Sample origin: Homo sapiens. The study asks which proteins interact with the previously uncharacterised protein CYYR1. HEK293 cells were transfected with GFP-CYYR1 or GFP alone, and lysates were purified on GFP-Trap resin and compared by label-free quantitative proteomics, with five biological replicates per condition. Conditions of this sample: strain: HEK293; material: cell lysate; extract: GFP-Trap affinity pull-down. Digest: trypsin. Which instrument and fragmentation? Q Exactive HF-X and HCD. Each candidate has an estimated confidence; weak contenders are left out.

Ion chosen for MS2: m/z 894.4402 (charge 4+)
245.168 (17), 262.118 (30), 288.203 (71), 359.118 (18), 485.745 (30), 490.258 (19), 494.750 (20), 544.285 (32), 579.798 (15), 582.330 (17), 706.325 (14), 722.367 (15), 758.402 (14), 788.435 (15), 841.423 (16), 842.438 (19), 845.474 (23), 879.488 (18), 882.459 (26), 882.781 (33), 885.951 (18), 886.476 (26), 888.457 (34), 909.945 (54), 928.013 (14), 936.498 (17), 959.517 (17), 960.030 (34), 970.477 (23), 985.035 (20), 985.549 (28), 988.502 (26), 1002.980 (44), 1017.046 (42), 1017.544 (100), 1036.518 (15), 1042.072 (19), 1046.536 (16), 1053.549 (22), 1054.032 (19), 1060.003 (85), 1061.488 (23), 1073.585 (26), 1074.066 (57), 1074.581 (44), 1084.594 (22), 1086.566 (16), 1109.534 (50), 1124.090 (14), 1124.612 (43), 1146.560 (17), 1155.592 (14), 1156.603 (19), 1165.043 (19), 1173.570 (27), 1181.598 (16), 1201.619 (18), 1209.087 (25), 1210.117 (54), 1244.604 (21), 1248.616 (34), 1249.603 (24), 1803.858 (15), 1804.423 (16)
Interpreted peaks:
288.203,y2
490.258,y4
722.367,y12++
909.945,y15++
970.477,b10-H2O
988.502,b10
1002.980,y17++
1060.003,y18++
1109.534,y19++
1165.043,y20-NH3++
1173.570,y20++
1201.619,y10
1209.087,y21++
1244.604,y22++
Peptide: QISSTLADTAVAAQVNGEPYDLERPLETDSDLR
Conf.: 90%
Other candidates: none close
Modifications: none | Formula: C151H244N42O58 | Theoretical neutral mass: 3573.7435 Da | Mass error: -3.3 ppm | Explained intensity: 28% | Residues whose order the peaks leave open: Q1-A10, G17-E18, P19-D21, L22-E23, R24-D29, S30-D31, L32-R33